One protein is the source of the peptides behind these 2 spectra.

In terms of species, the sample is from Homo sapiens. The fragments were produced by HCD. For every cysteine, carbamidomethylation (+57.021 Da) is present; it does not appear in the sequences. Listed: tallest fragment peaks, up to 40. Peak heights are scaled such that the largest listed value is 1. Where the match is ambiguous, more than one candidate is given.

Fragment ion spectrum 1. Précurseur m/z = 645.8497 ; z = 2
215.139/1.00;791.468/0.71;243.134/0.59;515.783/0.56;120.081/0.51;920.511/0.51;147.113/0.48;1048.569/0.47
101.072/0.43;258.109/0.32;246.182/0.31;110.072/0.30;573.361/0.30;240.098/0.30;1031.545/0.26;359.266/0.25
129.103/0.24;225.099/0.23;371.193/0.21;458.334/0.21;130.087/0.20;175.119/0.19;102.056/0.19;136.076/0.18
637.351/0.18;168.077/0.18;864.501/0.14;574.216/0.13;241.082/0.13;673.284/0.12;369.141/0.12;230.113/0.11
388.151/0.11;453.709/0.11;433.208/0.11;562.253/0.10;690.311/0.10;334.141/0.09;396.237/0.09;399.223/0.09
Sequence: LEQEFADVIVK - confident, 99%
Peak assignments: imm Q = 101.07, imm E = 102.06, imm F = 120.08, y1-H2O = 129.10, y1-NH3 = 130.09, y1 = 147.11, a2 = 215.14, int. EQ-CO = 230.11, int. EQ-H2O = 240.10, b2 = 243.13, y2 = 246.18, int. EQ = 258.11, int. FAD = 334.14, y3 = 359.27, b3 = 371.19, y7 2+ = 396.24, int. ADVI = 399.22, int. FADV = 433.21, y4 = 458.33, y9-H2O 2+ = 515.78, y5 = 573.36, y7 = 791.47, y8 = 920.51, y9-NH3 = 1031.55, y9 = 1048.57

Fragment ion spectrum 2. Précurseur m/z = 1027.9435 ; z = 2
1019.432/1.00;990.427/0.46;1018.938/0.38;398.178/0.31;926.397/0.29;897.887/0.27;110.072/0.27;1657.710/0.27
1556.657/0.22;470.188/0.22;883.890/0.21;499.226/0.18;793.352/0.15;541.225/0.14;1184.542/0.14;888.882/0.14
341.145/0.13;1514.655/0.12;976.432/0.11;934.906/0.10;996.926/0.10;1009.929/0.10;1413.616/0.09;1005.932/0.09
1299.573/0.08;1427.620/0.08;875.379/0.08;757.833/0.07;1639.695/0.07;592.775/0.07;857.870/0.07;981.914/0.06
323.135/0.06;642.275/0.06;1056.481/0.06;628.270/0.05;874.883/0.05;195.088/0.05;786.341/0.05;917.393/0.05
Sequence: [-17.0265]-QTQEATNDQNRGTETHGQG - confident, 99%
Peak assignments: imm H = 110.07, int. HG = 195.09, b3-H2O = 323.14, b3 = 341.15, y4 = 398.18, b4 = 470.19, y5 = 499.23, b5 = 541.23, y11 2+ = 592.78, y6 = 628.27, b6 = 642.28, y14 2+ = 757.83, y8 = 786.34, y15 2+ = 793.35, y16 2+ = 857.87, b16-H2O 2+ = 888.88, b16 2+ = 897.89, b17-H2O 2+ = 917.39, b17 2+ = 926.40, b18-NH3 2+ = 981.91, b18 2+ = 990.43, precursor-H2O 2+ = 1018.94, precursor-NH3 2+ = 1019.43, y10 = 1056.48, y11 = 1184.54, y12 = 1299.57, y13 = 1413.62, b13 = 1427.62, y14 = 1514.66, b14 = 1556.66, b15-H2O = 1639.70, b15 = 1657.71

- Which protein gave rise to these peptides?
  Cornulin (CRNN, Q9UBG3).

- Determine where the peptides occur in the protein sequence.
  LEQEFADVIVK (37-47), QTQEATNDQNRGTETHGQG (256-274).

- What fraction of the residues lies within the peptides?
  They cover 30 of 495 residues (6%).